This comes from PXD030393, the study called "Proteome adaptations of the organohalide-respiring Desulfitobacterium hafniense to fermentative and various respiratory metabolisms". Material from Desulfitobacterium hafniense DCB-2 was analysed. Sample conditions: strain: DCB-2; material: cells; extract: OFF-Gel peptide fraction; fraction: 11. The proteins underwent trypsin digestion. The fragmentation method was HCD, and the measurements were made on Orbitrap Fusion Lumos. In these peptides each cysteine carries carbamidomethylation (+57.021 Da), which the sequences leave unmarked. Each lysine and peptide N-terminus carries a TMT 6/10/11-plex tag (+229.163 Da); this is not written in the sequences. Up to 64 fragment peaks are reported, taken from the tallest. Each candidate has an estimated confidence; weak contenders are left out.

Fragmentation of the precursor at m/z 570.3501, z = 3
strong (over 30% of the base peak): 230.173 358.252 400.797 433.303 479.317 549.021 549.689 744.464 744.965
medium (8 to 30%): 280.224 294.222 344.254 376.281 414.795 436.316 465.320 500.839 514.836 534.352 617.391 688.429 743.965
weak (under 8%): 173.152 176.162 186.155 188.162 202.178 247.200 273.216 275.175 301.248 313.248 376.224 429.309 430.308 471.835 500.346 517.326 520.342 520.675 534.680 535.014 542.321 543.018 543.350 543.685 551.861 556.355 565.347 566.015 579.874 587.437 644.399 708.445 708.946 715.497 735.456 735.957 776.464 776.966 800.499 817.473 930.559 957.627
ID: KQLEAM[+15.9949]TGK (confidence 0.99)
Chemical formula: C66[13C]12H136N15[15N]3O21S | Calculated mass: 1708.0162 Da | Precursor error: +7.2 ppm | Matched intensity: 49% | Backbone bonds with an ion: 8 of 8 | Species: Desulfitobacterium hafniense | Precursor neutral mass: 1708.028 Da | Stretches of unproven order: none
Interpreted peaks: 230.17 (tag ion), 294.22 (b1 2+), 358.25 (b2 2+), 376.28 (y1), 414.80 (b3 2+), 433.30 (y2), 479.32 (b4 2+), 514.84 (b5 2+), 517.33 (y3-NH3), 534.35 (y3), 549.02 (precursor-CH4SO 3+), 587.44 (b1), 617.39 (y4-CH4SO), 688.43 (y5-CH4SO), 715.50 (b2), 817.47 (y6-CH4SO), 930.56 (y7-CH4SO), 957.63 (b4)